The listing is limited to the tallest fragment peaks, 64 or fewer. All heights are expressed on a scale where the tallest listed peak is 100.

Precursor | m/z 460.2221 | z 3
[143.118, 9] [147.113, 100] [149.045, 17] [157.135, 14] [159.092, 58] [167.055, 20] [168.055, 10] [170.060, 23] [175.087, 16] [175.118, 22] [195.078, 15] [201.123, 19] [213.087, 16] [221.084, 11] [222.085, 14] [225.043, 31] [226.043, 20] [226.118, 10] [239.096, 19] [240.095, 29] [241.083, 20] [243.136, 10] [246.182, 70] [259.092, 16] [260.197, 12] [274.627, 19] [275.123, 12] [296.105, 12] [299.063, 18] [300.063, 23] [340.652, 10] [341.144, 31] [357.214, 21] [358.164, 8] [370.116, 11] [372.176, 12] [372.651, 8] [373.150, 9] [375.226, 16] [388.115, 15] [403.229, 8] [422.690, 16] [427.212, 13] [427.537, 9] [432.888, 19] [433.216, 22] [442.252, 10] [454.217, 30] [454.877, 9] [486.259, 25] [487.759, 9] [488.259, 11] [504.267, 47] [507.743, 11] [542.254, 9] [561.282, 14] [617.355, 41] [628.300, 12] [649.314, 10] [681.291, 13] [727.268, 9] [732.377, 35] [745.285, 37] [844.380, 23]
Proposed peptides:
1. QEM(ox)NKDLEEVK (0.99)
PTMs: oxidation on M3 | Elemental formula: C56H95N15O23S | Precursor error: -0.1 ppm | Bond coverage: 8 of 10 | Observed mass: 1377.644 Da
Assignments: {"y1": 147.113, "y2": 246.182, "y4": 504.267, "y5": 617.355, "b6-NH3": 745.285, "y6": 732.377, "b3-CH4SO": 341.144, "parent-H2O+++": 454.217, "b2-H2O": 240.095, "y4-H2O": 486.259, "y3-H2O": 357.214, "b2-NH3": 241.083, "internal EE": 259.092, "y3": 375.226, "b3-NH3": 388.115, "y9++": 561.282, "internal LEE": 372.176, "internal LE": 243.136, "y8++": 487.759, "b6-NH3++": 373.150, "b6-H2O++": 372.651, "internal DLE": 358.164}

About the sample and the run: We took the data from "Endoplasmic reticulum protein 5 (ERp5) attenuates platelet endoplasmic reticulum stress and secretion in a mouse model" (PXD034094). This one is from Mus musculus. Recorded for this sample: genotype: wild type; material: platelet releasate; treatment: thrombin 0.5 U/ml; time: 5 min; sex: male. The peptides result from digestion with trypsin. Peptides were fragmented with HCD and the spectra were recorded on Q Exactive HF.